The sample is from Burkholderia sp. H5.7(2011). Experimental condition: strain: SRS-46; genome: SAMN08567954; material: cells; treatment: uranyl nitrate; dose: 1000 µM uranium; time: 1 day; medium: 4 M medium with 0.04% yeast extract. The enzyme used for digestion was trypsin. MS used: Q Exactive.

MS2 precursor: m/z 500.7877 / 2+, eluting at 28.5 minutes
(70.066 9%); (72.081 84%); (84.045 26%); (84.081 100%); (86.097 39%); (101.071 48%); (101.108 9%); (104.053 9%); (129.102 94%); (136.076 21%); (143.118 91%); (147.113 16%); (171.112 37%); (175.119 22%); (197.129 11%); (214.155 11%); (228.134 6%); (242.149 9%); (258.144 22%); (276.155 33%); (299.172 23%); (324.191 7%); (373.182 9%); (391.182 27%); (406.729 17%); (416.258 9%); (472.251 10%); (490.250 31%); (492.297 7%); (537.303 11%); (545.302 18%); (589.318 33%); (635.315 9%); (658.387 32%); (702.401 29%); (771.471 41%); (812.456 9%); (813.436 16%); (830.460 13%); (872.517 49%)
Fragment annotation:
147.113: y_1
276.155: y_2
391.182: y_3
490.250: y_4
589.318: y_5
702.401: y_6
830.460: y_7
171.112: b_2
299.172: b_3
129.102: y_1-H2O
258.144: y_2-H2O
812.456: y_7-H2O
813.436: y_7-NH3
406.729: y_7-H2O²⁺
143.118: a_2
214.155: internal QI-CO
228.134: internal VQ
242.149: internal QI
72.081: immonium V
84.045: immonium E-H2O
84.081: immonium K-NH3
86.097: immonium L/I
101.071: immonium Q
101.108: immonium K
Peptide call: AVQIVVDEK [very strong]
Theoretical neutral mass: 999.5601 Da; Error: +0.8 ppm; Matched intensity: 75%; Bond coverage: 7 of 8; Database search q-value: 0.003; Measured neutral mass: 999.561 Da
Another precursor seems to contribute: KTILELQR [z=2] - y_1 175.119, y_3 416.258, y_4 545.302, y_5 658.387, y_6 771.471, y_7 872.517